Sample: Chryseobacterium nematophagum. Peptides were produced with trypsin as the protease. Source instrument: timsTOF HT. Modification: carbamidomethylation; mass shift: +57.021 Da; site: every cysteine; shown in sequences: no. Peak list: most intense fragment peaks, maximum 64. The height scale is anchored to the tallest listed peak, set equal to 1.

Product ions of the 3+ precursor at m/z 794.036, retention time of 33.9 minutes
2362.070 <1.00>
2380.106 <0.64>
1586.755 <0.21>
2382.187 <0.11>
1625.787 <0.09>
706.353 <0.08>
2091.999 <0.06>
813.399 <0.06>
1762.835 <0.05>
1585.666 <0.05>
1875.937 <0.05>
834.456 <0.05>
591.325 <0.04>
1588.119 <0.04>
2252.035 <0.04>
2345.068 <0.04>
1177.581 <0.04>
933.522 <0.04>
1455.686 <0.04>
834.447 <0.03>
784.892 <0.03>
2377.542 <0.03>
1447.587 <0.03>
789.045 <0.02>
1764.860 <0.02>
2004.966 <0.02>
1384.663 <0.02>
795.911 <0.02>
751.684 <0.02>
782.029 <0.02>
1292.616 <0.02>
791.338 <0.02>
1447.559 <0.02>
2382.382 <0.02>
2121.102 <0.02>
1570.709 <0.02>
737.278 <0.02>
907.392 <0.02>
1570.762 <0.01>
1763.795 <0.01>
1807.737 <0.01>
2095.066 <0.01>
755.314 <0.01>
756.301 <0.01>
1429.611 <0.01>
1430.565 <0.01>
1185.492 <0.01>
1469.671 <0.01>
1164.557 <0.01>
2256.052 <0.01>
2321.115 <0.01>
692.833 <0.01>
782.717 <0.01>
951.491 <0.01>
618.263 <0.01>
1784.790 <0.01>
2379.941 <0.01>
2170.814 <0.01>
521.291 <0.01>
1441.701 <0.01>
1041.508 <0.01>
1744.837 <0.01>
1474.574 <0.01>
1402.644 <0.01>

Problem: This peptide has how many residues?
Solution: Number of residues: 20.

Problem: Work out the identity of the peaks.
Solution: 591.325 y5, 618.263 b5, 706.353 y6, 755.314 b6, 784.892 y13²⁺, 813.399 y14²⁺, 834.447 y7, 933.522 y8, 1177.581 y10, 1185.492 b10-H2O, 1292.616 y11, 1430.565 b12-NH3, 1447.587 b12, 1455.686 y12, 1625.787 y14, 1744.837 y15-H2O, 1762.835 y15, 1875.937 y16, 2004.966 y17, 2091.999 y18, 2252.035 y19, 2380.106 prec

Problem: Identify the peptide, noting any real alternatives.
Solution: QCSEIHGIYDEDVKDAPTFR
Estimated confidence: near certain, 99%